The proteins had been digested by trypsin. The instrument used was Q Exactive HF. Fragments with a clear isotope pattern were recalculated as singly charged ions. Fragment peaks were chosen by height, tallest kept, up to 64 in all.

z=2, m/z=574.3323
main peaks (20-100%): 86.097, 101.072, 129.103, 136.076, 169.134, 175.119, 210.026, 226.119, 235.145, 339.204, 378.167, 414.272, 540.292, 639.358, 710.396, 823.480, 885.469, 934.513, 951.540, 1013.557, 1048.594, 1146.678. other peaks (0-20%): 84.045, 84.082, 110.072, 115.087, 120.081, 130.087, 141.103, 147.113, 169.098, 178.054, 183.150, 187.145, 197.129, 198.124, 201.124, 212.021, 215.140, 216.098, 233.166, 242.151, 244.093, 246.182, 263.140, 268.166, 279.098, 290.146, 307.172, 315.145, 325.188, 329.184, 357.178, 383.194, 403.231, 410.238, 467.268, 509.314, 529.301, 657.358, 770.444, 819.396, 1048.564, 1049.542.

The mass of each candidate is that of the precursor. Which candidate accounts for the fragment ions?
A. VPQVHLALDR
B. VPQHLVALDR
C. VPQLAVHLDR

C fits best.

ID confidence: confident, 99%
Identified fragments: 175.119 y1 | 290.146 y2 | 403.231 y3 | 540.292 y4 | 639.358 y5 | 710.396 y6 | 823.480 y7 | 951.540 y8 | 1048.594 y9 | 197.129 b2 | 325.188 b3 | 509.314 b5 | 934.513 y8-NH3 | 467.268 y8-H2O^2 | 169.134 a2 | 339.204 PQL internal | 410.238 PQLA internal | 84.045 immonium Q-NH3 | 86.097 immonium L/I | 101.072 immonium Q | 110.072 immonium H